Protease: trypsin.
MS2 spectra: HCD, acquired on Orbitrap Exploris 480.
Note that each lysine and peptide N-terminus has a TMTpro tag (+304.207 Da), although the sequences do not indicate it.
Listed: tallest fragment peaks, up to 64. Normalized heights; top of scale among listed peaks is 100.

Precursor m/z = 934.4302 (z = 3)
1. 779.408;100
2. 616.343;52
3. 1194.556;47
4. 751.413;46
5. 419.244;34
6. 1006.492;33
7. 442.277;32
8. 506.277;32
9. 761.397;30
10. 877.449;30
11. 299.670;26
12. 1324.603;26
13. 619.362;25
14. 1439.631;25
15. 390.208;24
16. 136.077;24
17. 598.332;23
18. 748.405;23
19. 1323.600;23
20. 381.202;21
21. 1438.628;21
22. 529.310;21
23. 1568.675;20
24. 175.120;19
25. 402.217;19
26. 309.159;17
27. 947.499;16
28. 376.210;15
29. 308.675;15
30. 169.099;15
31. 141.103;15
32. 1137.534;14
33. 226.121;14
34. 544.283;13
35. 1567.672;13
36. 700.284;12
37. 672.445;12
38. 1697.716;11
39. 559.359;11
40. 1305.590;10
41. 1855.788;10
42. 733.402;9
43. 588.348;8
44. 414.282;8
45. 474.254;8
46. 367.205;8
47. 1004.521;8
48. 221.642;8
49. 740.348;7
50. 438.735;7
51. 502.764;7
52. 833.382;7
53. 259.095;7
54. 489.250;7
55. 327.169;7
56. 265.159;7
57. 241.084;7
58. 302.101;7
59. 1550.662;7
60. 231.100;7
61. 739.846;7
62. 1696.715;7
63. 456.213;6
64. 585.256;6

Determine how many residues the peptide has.
22 amino acid residues.

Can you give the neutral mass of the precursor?
It is 2800.269 Da, since (m/z − 1.00728) × 3 gives that value.

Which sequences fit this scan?
HSSYPAGTEEDEGMEEELSPFR
How sure: 99%
Other possibilities: none in contention

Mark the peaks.
175.120 is y1 | 419.244 is y3 | 506.277 is y4 | 619.362 is y5 | 748.405 is y6 | 877.449 is y7 | 1006.492 is y8 | 1137.534 is y9 | 1194.556 is y10 | 1323.600 is y11 | 1438.628 is y12 | 1567.672 is y13 | 1696.715 is y14 | 442.277 is b1 | 221.642 is b1(2+) | 529.310 is b2 | 265.159 is b2(2+) | 616.343 is b3 | 308.675 is b3(2+) | 779.408 is b4 | 390.208 is b4(2+) | 438.735 is b5(2+) | 947.499 is b6 | 474.254 is b6(2+) | 1004.521 is b7 | 502.764 is b7(2+) | 739.846 is b11(2+) | 402.217 is y3-NH3 | 489.250 is y4-NH3 | 1305.590 is y11-H2O | 598.332 is b3-H2O | 299.670 is b3-H2O(2+) | 761.397 is b4-H2O | 381.202 is b4-H2O(2+) | 544.283 is b8-H2O(2+) | 414.282 is a1 | 588.348 is a3 | 751.413 is a4 | 141.103 is int(PA-CO) | 169.099 is int(PA) | 226.121 is int(PAG) | 231.100 is int(TE) | 241.084 is int(EE-H2O) | 259.095 is int(EE) | 302.101 is int(DEG) | 327.169 is int(PAGT) | 456.213 is int(PAGTE) | 585.256 is int(PAGTEE) | 136.077 is imm Y | 740.348 is b11(2+) iso1 | 1324.603 is y11 iso1 | 1439.631 is y12 iso1 | 1568.675 is y13 iso1 | 1697.716 is y14 iso1

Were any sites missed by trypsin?
There are none.

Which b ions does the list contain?
b1, b2, b3, b4, b5, b6, b7 and b11.

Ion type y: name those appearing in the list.
y1, y3, y4, y5, y6, y7, y8, y9, y10, y11, y12, y13 and y14.

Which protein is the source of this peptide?
Bcl2-associated agonist of cell death (Bad, Q61337), residues 110 to 131.